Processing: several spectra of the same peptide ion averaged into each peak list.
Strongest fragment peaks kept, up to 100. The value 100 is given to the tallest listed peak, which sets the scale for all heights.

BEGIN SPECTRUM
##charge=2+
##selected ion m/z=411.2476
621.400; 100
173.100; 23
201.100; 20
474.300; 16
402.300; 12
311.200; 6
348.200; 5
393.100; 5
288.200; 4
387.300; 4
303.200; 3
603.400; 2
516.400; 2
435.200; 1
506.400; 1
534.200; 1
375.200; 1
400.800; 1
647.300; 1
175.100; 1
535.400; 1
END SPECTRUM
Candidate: SLFSVLR, highly likely, 90%
Intensity explained: 14%
Bonds covered: 3 of 6
Fragment ions:
- 288.200: y2
- 474.300: y4
- 311.200: y5++
- 348.200: b3

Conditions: This one is from Schizosaccharomyces pombe. Fragmentation used: CID.